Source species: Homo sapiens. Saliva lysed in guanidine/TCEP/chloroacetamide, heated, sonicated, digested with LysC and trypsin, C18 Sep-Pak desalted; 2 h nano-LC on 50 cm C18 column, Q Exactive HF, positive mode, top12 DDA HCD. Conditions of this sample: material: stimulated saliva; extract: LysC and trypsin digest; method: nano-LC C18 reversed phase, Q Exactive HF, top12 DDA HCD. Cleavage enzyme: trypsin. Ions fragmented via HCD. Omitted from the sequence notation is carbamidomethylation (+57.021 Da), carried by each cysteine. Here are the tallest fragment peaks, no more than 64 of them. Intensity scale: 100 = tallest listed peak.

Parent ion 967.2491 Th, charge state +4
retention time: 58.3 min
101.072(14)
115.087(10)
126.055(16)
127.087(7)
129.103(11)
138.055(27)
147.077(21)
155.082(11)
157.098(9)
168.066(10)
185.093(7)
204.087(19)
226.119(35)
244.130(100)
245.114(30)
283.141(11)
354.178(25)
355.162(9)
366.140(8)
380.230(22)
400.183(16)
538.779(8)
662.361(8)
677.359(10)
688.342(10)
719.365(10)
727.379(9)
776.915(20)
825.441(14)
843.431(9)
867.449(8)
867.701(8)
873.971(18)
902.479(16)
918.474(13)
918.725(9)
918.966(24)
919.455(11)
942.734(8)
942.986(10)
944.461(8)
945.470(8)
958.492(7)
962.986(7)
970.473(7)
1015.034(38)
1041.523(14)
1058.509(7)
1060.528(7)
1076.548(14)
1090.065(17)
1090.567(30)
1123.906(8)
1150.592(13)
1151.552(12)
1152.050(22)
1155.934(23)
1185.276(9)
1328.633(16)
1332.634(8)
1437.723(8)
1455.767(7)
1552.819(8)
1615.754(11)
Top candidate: SPQSPPGKPQGPPPQGGNQPQGPPPPPGKPQGPPPQGGNK at M+1 (low)
Observed mass: 3864.967 Da (M+1 peak)
Peak annotations: 1076.548 is y(11); 538.779 is y(11)^2; 1455.767 is y(15); 1552.819 is y(16); 776.915 is y(16)^2; 825.441 is y(17)^2; 873.971 is y(18)^2; 902.479 is y(19)^2; 1015.034 is y(21)^2; 1155.934 is y(36)^3; 185.093 is b(2); 400.183 is b(4); 129.103 is y(1)-H2O; 244.130 is y(2)-NH3; 157.098 is a(2); 283.141 is internal PQG; 354.178 is internal QPQ; 380.230 is internal PPGK; 101.072 is imm Q